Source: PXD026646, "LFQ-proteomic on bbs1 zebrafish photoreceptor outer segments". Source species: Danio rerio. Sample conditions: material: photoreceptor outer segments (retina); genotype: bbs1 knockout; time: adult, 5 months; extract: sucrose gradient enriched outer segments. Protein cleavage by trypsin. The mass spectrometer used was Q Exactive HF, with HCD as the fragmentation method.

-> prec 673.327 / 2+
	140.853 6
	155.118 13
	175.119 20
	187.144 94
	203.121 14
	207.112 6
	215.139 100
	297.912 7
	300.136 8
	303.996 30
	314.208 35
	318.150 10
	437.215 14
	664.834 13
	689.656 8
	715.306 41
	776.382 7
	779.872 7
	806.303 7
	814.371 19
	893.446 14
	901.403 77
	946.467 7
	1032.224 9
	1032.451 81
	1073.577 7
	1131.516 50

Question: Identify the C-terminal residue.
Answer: Arginine (R).

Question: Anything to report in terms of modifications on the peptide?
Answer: No modifications to list.

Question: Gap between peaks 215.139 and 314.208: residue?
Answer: Gap of 99.069 observed, consistent with residue mass 99.068 for valine (V).

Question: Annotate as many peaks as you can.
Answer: 175.119 (y1), 437.215 (y3), 715.306 (y5), 814.371 (y6), 901.403 (y7), 1032.451 (y8), 1131.516 (y9), 215.139 (b2), 314.208 (b3), 187.144 (a2), 300.136 (int(VMS-H2O)), 318.150 (int(VMS))

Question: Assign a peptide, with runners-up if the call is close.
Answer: TLVMSVYDFDR
Match confidence: 0.99

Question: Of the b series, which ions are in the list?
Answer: b2 and b3.

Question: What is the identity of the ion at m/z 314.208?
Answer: That's b3 at m/z 314.208, in other words the first 3 residues (TLV), charge 1+.

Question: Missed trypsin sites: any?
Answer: None.

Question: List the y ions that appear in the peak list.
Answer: y1, y3, y5, y6, y7, y8 and y9.